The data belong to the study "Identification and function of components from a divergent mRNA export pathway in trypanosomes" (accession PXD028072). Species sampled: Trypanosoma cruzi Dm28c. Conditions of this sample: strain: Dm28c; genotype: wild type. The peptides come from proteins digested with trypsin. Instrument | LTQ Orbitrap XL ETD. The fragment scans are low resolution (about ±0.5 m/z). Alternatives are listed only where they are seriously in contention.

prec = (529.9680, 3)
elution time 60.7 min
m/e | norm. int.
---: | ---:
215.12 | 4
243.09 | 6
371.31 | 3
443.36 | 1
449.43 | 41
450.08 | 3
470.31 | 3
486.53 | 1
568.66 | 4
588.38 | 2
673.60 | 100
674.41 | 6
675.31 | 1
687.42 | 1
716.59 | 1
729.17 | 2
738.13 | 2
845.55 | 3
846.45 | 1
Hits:
- IEPLSLAYLHYLR - fairly high
Modified residues: none | Monoisotopic mass: 1586.8821 Da | Mass error: +0.1 ppm | Intensity explained: 83% | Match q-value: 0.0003 | Neutral mass: 1586.882 Da
Interpreted peaks: 215.12 a(2) | 243.09 b(2) | 449.43 y(11)+++ | 568.66 y(9)++ | 673.60 y(11)++